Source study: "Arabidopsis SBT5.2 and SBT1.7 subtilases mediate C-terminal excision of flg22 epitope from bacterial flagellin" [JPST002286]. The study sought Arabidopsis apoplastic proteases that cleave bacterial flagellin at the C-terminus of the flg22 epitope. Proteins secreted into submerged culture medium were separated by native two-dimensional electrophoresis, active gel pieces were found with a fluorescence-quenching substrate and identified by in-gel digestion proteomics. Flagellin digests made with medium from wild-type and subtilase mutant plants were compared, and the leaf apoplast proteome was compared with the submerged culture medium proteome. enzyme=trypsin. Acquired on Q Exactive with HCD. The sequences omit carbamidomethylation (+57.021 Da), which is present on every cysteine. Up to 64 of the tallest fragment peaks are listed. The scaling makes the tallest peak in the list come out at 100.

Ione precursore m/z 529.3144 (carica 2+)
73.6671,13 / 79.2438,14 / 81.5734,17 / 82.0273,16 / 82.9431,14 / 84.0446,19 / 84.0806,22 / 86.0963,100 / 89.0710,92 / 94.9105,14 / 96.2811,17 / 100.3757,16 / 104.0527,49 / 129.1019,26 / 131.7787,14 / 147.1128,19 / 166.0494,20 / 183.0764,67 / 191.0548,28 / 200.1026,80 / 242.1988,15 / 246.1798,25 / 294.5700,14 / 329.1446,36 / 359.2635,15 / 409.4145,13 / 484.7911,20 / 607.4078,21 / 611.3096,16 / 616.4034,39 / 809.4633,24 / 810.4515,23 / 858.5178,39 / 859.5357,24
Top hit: AQEISVALVK [0.70]; else AQELSVALVK [0.30]
Mass alone cannot separate the I and L versions.
Precursor neutral mass: 1056.614 Da
Peak identities (best match): 147.1128 -> y1; 246.1798 -> y2; 359.2635 -> y3; 616.4034 -> y6; 858.5178 -> y8; 200.1026 -> b2; 329.1446 -> b3; 129.1019 -> y1-H2O; 484.7911 -> y9-H2O^2+; 183.0764 -> b2-NH3; 611.3096 -> b6-NH3; 84.0446 -> imm E-H2O; 84.0806 -> imm K-NH3; 86.0963 -> imm L/I